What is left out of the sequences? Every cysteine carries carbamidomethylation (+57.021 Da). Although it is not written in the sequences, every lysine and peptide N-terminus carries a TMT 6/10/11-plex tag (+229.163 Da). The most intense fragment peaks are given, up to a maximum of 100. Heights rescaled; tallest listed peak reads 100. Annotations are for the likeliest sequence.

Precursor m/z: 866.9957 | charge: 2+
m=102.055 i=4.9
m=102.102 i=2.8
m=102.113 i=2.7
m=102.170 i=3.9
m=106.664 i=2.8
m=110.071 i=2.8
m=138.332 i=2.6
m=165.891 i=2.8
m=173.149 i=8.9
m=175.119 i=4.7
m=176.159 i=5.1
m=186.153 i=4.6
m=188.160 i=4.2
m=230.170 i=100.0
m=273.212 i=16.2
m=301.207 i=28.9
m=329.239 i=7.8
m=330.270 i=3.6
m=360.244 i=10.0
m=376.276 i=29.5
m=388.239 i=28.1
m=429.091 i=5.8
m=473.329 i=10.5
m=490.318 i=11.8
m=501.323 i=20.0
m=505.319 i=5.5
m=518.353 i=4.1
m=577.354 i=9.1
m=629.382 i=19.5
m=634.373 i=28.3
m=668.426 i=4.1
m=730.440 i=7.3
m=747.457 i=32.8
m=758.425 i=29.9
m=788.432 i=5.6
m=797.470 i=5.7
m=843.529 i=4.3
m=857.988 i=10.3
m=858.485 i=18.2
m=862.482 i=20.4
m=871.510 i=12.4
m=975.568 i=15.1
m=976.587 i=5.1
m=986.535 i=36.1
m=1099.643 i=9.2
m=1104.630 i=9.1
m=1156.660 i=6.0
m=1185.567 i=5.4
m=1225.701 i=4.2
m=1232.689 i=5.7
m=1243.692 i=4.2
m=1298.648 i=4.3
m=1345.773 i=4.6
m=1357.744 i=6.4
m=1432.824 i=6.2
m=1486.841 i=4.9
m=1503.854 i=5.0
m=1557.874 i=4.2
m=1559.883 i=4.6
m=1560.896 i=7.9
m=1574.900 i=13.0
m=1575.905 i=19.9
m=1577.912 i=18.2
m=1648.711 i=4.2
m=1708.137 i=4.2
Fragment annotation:
- 376.276: y1
- 490.318: y2
- 577.354: y3
- 634.373: y4
- 747.457: y5
- 862.482: y6
- 975.568: y7
- 301.207: b1
- 388.239: b2
- 501.323: b3
- 629.382: b4
- 758.425: b5
- 871.510: b6
- 986.535: b7
- 273.212: a1
- 360.244: a2
- 473.329: a3
- 857.988: p-H2O++
- 858.485: p-NH3++
- 102.055: imm E
- 230.170: cleaved tag
Peptide candidates:
1. ASLQELDLGSNK, probability 0.99
Molecular formula: C69[13C]8H131N17[15N]2O25; Error: -0.2 ppm; Share of listed intensity explained: 66%; Protein's organism: Rattus norvegicus; Measured neutral mass: 1731.977 Da; Residues whose order the peaks leave open: none

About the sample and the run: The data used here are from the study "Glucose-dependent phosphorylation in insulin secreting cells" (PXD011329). Species of origin: Rattus norvegicus. Sample details: strain: INS-1E; material: cell lysate; medium: Krebs-Ringer bicarbonate HEPES buffer; multiplexed conditions: high glucose 16.7 mM and low glucose 2.5 mM at 5, 30 and 60 min. Peptides were produced with trypsin as the protease. Tandem mass spectra were obtained on LTQ Orbitrap Elite.